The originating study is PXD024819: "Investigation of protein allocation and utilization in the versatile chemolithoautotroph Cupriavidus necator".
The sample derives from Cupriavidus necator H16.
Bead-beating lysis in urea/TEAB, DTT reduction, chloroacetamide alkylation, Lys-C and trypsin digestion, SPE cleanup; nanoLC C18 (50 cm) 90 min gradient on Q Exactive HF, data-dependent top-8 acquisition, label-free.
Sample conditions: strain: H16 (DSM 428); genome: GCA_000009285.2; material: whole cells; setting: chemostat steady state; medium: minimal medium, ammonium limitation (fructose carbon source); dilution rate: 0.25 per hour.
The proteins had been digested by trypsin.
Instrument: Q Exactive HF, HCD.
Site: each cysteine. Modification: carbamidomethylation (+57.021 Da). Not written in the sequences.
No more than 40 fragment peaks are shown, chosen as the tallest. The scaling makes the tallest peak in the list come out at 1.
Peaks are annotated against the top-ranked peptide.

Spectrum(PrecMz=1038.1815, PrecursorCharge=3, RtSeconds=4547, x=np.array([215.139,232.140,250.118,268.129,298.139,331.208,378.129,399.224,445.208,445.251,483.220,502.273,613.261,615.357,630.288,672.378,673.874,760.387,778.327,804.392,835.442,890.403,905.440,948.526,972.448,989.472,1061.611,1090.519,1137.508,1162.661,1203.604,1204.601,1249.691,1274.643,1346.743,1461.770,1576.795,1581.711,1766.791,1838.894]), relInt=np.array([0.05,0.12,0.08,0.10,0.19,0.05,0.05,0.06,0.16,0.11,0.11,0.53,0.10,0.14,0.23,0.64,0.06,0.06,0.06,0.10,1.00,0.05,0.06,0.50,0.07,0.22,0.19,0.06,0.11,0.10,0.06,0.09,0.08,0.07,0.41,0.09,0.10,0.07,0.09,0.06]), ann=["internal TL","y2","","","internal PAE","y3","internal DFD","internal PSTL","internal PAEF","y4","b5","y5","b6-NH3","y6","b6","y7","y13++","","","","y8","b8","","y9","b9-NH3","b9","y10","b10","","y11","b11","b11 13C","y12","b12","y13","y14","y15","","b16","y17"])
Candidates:
1. NAPAEFPYVTLADFDDPSTLIYGIGNVGR (confidence 0.99)
Modifications: none
Precursor error: +1.2 ppm
Backbone bonds with an ion: 21 of 28
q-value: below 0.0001
From protein: Hydrogenase maturation protease (hoxW, Q79IP0)
Position in protein: 2-30
Taxon: Cupriavidus necator